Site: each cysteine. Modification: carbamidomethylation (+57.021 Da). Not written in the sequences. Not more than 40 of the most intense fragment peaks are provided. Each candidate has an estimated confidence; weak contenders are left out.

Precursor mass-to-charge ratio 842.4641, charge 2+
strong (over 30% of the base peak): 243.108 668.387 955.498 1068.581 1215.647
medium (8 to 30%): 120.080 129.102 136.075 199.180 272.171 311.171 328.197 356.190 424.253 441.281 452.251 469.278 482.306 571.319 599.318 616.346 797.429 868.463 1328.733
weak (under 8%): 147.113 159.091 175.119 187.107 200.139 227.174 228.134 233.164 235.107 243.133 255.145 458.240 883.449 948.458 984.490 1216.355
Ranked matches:
1. GANLLFISAEWPLPR - 99%
PTMs: none | Molecular formula: C80H122N20O20 | Matched intensity: 82% | Cleavages seen: 11 of 14 | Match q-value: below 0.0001 | Species: Bacillus atrophaeus | Neutral mass: 1682.914 Da
Fragment matches:
- y1, 175.119
- y2, 272.171
- y4, 482.306
- y5, 668.387
- y6, 797.429
- y7, 868.463
- y8, 955.498
- y9, 1068.581
- y10, 1215.647
- y11, 1328.733
- b3, 243.108
- b4, 356.190
- b5, 469.278
- b6, 616.346
- y2-NH3, 255.145
- b5-NH3, 452.251
- b6-NH3, 599.318
- a4, 328.197
- a5, 441.281
- internal LL-CO, 199.180
- internal NL-CO, 200.139
- internal LL, 227.174
- internal NL, 228.134
- immonium F, 120.080
- immonium W, 159.091

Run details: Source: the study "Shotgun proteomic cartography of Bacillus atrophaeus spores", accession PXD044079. Organism(s): Bacillus atrophaeus ATCC 9372. Recorded for this sample: strain: ATCC 9372; material: spores; extract: SDS-PAGE single band, trypsin digest. The sample was digested using trypsin. Data were collected on Q Exactive HF.